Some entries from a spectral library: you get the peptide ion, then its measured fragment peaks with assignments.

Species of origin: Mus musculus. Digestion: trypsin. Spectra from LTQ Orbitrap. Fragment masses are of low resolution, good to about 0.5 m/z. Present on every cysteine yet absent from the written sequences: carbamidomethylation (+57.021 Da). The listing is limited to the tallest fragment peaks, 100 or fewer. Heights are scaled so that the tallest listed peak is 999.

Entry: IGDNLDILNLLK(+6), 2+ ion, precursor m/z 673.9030
266.8 | 34
323.9 | 33
341.3 | 39
355.3 | 53
379.5 | 81 [y3]
383.1 | 84 [b4-NH3]
400.3 | 50 [b4]
450.4 | 30
467.6 | 59
468.3 | 240
476.6 | 27
478.3 | 55
485.2 | 81
493.5 | 306 [y4]
495.3 | 37 [b5-H2O]
496.3 | 193 [b5-NH3]
497.2 | 31 [b5-NH3 13C]
498.6 | 45
513.3 | 163 [b5]
546.5 | 46
572.8 | 29
573.7 | 46
582.2 | 31
585.7 | 38
588.7 | 64
593.4 | 55
598.3 | 44
599.3 | 47
601.7 | 76
606.0 | 106
606.6 | 376 [y5]
607.9 | 66
610.5 | 55
611.5 | 96
613.4 | 42
616.5 | 38
617.3 | 94
621.5 | 30
623.5 | 36
626.6 | 31
628.4 | 188 [b6]
630.5 | 33
631.6 | 121
635.1 | 28
641.0 | 39
642.2 | 37
643.6 | 53
646.7 | 62
649.6 | 30
651.9 | 124
652.7 | 119
655.3 | 165
656.3 | 243
657.3 | 345
662.1 | 77
663.8 | 105
664.8 | 547 [p-H2O(2+)]
665.5 | 235
697.4 | 28
706.4 | 30
718.6 | 48
719.7 | 307 [y6]
723.6 | 52
724.4 | 81 [b7-NH3]
725.3 | 35 [b7-NH3 13C]
741.0 | 32
741.7 | 40
753.5 | 52
758.5 | 34
789.2 | 28
797.4 | 32
806.4 | 27
809.6 | 32
815.7 | 29
816.8 | 28
818.3 | 29
834.5 | 999 [y7]
836.5 | 70 [b8-H2O]
837.6 | 109 [b8-NH3]
838.7 | 33 [b8-NH3 13C]
846.1 | 63
854.2 | 56
896.3 | 27
910.3 | 37
923.8 | 38
933.7 | 29
934.6 | 29
947.6 | 203 [y8]
948.5 | 35 [y8 13C]
951.4 | 54
952.5 | 28
960.3 | 27
1061.7 | 131 [y9]
1063.7 | 38 [b10-H2O]
1064.5 | 47
1081.7 | 64 [b10]
1176.7 | 91 [y10]
1177.6 | 97 [b11-NH3]
1194.8 | 99 [b11]
1233.8 | 140 [y11]
Reliability: very high, 99%

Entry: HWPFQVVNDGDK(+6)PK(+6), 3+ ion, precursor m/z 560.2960
232.3 | 42
250.3 | 68
278.7 | 57
296.2 | 70
313.2 | 44
324.2 | 151 [b2]
348.7 | 92 [b5(2+)]
357.2 | 45
382.6 | 35
383.7 | 44
384.4 | 215 [y3]
393.3 | 42
398.2 | 125 [b6(2+)]
402.1 | 36
411.5 | 89
427.2 | 51
433.9 | 35
442.5 | 74
447.8 | 76
450.2 | 36
468.4 | 38
469.6 | 37
472.2 | 78
478.5 | 42
479.2 | 49
483.4 | 39
485.8 | 46
487.5 | 178
488.5 | 131
492.1 | 47
494.7 | 44
495.6 | 37
500.2 | 67
501.1 | 38
502.6 | 67
503.5 | 51
504.2 | 34
505.4 | 74
506.2 | 33
507.1 | 48
508.7 | 36
511.1 | 59
512.2 | 47
514.6 | 190 [y13(3+)]
515.4 | 77
516.2 | 57
519.5 | 71
523.1 | 223
524.1 | 610
525.1 | 56
527.4 | 109
529.0 | 138
530.0 | 156
533.7 | 66
535.4 | 116
536.2 | 280
537.4 | 112
538.2 | 154 [y5-H2O]
540.9 | 132
541.7 | 496
542.4 | 184
543.3 | 208
544.2 | 116
545.4 | 78
547.9 | 392
549.1 | 60
550.5 | 999
551.4 | 487
568.1 | 54 [b4]
629.0 | 36
630.4 | 77
669.4 | 46
670.5 | 59
671.4 | 74 [y6]
674.2 | 68
678.3 | 682 [y12(2+)]
679.1 | 68
684.3 | 34
690.3 | 68
696.2 | 319 [b5]
697.2 | 71 [b5 13C]
761.5 | 60
762.4 | 71
767.2 | 60
768.2 | 53
771.4 | 616 [y13(2+)]
773.0 | 50
777.5 | 50
778.2 | 39
784.2 | 50
785.3 | 456 [y7]
786.3 | 41 [y7 13C]
795.3 | 428 [b6]
796.3 | 118 [b6 13C]
867.4 | 35
883.5 | 52
884.5 | 138 [y8]
894.2 | 86 [b7]
895.4 | 70
983.2 | 53
Reliability: very high, 99%

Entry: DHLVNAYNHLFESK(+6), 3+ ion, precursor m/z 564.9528
225.3 | 24
235.0 | 38
236.2 | 27
240.2 | 215 [y2]
253.2 | 194 [b2]
271.3 | 25
288.2 | 364
326.0 | 23
348.3 | 35
352.1 | 51
366.2 | 120 [b3]
367.3 | 24 [b3 13C]
384.0 | 43
414.9 | 37
439.3 | 41
440.7 | 23
465.3 | 52 [b4]
492.2 | 91
493.1 | 24
508.9 | 26
516.2 | 67
517.2 | 37
518.8 | 48
522.2 | 35
524.0 | 96 [b9-H2O(2+)]
526.7 | 239 [y13(3+)]
527.5 | 57
528.5 | 106
529.3 | 41
532.7 | 49
533.6 | 66
534.6 | 63
538.4 | 81
540.5 | 28
541.1 | 31
541.8 | 92
542.7 | 27
543.3 | 54
545.0 | 39
546.7 | 108
547.7 | 195
548.4 | 44
550.1 | 39
551.5 | 46
553.4 | 999
554.7 | 32
555.6 | 65
556.4 | 195
572.0 | 30
575.1 | 39
580.3 | 30
581.1 | 31
588.2 | 35
589.6 | 72
598.3 | 26
600.1 | 27
606.1 | 43
614.7 | 145 [y10(2+)]
615.4 | 75
629.3 | 84 [y5]
630.4 | 51
634.3 | 26
640.4 | 36
649.3 | 40
650.3 | 91 [b6]
654.0 | 24
655.6 | 59
662.9 | 74
664.2 | 231 [y11(2+)]
664.9 | 206
687.7 | 33
691.2 | 34
696.2 | 47
701.3 | 77
710.0 | 39
710.8 | 25
712.5 | 50
713.3 | 34
718.6 | 375 [b12-H2O(2+)]
719.3 | 163
721.1 | 567 [y12(2+)]
721.8 | 94
723.0 | 27
727.3 | 339 [b12(2+)]
727.9 | 441
729.1 | 26
761.9 | 39
766.4 | 46 [y6]
767.4 | 35
770.9 | 40
813.4 | 23 [b7]
826.2 | 30
843.3 | 528
860.7 | 24
880.1 | 52
881.3 | 29
886.4 | 102
989.4 | 29
1089.5 | 37
1090.5 | 22
Reliability: very high, 99%